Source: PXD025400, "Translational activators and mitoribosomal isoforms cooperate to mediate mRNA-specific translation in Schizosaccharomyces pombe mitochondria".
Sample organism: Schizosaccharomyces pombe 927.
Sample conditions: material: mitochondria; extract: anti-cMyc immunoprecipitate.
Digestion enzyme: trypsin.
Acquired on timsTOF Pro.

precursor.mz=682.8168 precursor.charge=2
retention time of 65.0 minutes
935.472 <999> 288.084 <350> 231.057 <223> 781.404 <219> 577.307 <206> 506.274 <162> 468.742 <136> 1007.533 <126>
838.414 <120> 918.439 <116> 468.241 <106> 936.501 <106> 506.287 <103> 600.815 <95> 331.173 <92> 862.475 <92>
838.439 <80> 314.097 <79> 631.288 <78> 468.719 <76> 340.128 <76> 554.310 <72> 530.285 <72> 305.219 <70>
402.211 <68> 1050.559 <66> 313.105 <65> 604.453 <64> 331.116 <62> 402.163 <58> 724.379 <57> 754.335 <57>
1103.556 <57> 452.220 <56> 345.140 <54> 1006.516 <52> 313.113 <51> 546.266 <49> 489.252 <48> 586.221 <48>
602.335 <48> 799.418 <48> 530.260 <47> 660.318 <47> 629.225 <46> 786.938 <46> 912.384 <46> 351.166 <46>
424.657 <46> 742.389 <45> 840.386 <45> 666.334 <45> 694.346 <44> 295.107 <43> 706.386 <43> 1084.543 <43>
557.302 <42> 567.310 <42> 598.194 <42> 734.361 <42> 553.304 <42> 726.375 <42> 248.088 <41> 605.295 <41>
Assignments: 506.274 is y4 | 577.307 is y5 +A | 724.379 is y6 +F | 781.404 is y7 +G | 838.414 is y8 +G | 935.472 is y9 +P | 468.241 is y9++ | 1006.516 is y10 +A | 231.057 is b2 +DD | 288.084 is b3 +G | 489.252 is y4-NH3 | 918.439 is y9-NH3
What it could be:
  DDGAAPGGFAPSFR (confidence 0.99)
Monoisotopic mass: 1363.6157 Da | Backbone bonds with an ion: 9 of 13 | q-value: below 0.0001 | Organism: Schizosaccharomyces pombe | Order not fixed by the main ion series: P11-R14